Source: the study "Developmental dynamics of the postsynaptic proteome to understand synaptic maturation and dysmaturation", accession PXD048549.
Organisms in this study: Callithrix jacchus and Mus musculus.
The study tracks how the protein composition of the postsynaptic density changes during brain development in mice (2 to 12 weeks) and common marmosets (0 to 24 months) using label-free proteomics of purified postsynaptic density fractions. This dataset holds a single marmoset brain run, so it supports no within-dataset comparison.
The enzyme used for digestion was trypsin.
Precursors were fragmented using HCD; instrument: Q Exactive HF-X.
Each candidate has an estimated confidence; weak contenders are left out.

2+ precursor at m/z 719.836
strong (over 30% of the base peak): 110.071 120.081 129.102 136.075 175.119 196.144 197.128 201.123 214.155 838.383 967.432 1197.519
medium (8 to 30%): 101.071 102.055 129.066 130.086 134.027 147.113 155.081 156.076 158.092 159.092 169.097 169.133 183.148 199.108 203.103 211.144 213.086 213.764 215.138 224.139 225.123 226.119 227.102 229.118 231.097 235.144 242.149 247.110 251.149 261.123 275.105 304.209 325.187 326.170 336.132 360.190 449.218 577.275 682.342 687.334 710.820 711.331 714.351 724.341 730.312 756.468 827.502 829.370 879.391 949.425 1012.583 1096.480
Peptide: QITEENFQLC[Carboxymethyl]R (almost certain, 99%)
Mods: carboxymethylation on C10
Theoretical neutral mass: 1437.6558 Da
Intensity explained: 53%
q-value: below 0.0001
Observed mass: 1437.657 Da
Peak identities:
- a1, 101.071
- imm E, 102.055
- imm F, 120.081
- y1-NH3, 158.092
- y1, 175.119
- internal IT-H2O, 197.128
- internal TE-CO, 203.103
- internal TE-H2O, 213.086
- a2, 214.155
- internal IT, 215.138
- b2-H2O, 224.139
- b2-NH3, 225.123
- internal TE, 231.097
- b2, 242.149
- internal LC[Carboxymethyl]-CO, 247.110
- internal LC[Carboxymethyl], 275.105
- b3-H2O, 325.187
- b3-NH3, 326.170
- y2, 336.132
- y3, 449.218
- y4, 577.275
- prec-H2O++, 710.820
- prec-NH3++, 711.331
- y5, 724.341
- y6, 838.383
- y7-H2O, 949.425
- y7, 967.432
- y8, 1096.480
- y9, 1197.519